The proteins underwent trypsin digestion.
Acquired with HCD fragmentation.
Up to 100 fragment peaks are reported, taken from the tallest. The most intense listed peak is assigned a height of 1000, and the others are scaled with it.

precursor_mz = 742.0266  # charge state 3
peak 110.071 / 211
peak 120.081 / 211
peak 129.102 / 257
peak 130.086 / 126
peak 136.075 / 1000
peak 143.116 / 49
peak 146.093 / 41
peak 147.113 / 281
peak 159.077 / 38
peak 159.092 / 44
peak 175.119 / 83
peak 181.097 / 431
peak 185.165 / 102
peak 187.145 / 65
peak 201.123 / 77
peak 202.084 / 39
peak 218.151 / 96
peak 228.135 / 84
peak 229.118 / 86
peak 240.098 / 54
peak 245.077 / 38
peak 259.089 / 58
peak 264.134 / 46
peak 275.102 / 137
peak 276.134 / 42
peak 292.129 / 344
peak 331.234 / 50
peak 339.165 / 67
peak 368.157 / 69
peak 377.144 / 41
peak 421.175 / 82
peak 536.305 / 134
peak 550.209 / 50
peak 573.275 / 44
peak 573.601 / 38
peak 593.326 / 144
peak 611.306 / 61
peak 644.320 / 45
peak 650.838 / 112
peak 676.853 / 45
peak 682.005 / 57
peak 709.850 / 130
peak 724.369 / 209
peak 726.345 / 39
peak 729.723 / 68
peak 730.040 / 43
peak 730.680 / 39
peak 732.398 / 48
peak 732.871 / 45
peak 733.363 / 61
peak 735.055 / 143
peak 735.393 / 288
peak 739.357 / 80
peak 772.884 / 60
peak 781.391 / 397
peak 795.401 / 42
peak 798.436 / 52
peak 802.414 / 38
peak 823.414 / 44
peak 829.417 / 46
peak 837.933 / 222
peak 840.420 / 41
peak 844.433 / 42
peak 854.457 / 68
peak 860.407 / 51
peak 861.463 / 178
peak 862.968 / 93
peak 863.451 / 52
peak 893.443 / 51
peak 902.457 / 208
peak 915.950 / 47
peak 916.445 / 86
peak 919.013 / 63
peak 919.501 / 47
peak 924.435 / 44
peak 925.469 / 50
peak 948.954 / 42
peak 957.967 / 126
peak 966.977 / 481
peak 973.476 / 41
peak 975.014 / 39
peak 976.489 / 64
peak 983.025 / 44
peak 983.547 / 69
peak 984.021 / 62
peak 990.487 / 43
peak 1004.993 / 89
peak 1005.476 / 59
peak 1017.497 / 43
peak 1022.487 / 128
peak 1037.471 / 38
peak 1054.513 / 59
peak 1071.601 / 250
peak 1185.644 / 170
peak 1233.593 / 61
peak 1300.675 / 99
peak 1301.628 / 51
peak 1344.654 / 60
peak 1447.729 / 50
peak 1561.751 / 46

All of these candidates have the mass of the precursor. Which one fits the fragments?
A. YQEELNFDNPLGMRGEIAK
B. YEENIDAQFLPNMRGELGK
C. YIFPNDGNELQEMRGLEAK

Answer A: YQEELNFDNPLGMRGEIAK. Ion matches (b and y): 19 for A, 1 for B and 2 for C.

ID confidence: very high
Assigned peaks: 120.08 -> F immonium | 129.10 -> y1-H2O | 130.09 -> y1-NH3 | 136.08 -> Y immonium | 147.11 -> y1 | 201.12 -> y2-NH3 | 218.15 -> y2 | 228.14 -> int LN | 264.13 -> a2 | 275.10 -> b2-NH3 | 292.13 -> b2 | 331.23 -> y3 | 377.14 -> int NFD | 421.18 -> b3 | 536.31 -> y10^2+ | 550.21 -> b4 | 593.33 -> y11^2+ | 650.84 -> y12^2+ | 724.37 -> y13^2+ | 772.88 -> y14-NH3^2+ | 781.39 -> y14^2+ | 829.42 -> y15-NH3^2+ | 837.93 -> y15^2+ | 844.43 -> y8-NH3 | 861.46 -> y8 | 893.44 -> y16-H2O^2+ | 902.46 -> y16^2+ | 957.97 -> y17-H2O^2+ | 966.98 -> y17^2+ | 1022.49 -> y18-NH3^2+ | 1071.60 -> y10 | 1185.64 -> y11 | 1300.68 -> y12 | 1447.73 -> y13